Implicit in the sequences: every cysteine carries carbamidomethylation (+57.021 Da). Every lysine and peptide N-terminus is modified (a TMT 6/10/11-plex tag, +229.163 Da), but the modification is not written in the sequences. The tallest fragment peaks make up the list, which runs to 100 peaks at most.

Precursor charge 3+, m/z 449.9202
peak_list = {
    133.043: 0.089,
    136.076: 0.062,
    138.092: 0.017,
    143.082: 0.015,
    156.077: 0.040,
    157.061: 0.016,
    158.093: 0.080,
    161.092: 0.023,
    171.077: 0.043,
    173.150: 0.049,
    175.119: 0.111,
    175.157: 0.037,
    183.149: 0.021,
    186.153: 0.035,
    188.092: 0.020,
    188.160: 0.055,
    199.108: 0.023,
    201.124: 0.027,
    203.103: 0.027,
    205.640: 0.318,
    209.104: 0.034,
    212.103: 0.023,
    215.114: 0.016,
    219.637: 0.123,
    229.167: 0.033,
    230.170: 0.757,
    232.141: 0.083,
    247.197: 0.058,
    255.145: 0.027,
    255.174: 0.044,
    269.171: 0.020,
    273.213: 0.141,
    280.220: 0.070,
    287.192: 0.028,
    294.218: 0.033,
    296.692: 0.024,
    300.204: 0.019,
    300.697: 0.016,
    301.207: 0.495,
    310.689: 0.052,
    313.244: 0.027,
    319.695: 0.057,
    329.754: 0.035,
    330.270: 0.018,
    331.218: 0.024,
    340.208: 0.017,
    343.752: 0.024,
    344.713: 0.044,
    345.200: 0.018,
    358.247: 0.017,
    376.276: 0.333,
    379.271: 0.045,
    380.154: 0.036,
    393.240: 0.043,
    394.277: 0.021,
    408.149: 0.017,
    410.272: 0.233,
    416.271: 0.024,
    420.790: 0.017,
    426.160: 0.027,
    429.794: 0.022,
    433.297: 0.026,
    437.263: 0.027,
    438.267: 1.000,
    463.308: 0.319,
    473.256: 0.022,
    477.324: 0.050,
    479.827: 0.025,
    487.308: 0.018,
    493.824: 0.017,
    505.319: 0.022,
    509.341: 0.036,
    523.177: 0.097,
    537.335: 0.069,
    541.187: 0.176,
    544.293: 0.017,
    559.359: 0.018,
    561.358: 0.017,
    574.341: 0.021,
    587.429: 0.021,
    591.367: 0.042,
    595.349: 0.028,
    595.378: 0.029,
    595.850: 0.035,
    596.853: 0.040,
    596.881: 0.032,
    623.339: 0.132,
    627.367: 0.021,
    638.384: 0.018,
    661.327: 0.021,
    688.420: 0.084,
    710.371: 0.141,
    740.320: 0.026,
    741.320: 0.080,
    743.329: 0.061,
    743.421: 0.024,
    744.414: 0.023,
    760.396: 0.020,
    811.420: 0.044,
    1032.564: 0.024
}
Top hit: AHVTSCSK (99%)
PTMs: only the fixed ones
Calculated monoisotopic mass: 1346.7382 Da
Precursor mass error: +0.4 ppm
Matched intensity: 57%
Backbone bonds with an ion: 7 of 7
Protein match: E3 ubiquitin-protein ligase RNF114 (Rnf114, Q9ET26)
Organism: Mus musculus
Measured neutral mass: 1346.739 Da
Identified fragments: 133.04 = immonium C(cam); 201.12 = int. VT; 219.64 = b2++; 230.17 = cleaved tag; 269.17 = b3++; 273.21 = a1+; 301.21 = b1+; 310.69 = b4-H2O++; 319.70 = b4++; 376.28 = y1+; 410.27 = a2+; 438.27 = b2+; 463.31 = y2+; 509.34 = a3+; 537.34 = b3+; 623.34 = y3+; 638.38 = b4+; 710.37 = y4+; 811.42 = y5+

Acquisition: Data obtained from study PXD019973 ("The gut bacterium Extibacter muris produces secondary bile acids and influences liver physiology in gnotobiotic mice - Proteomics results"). Sample: Mus musculus. The sample: material: liver. The protease here was trypsin. Recorded on Q Exactive HF.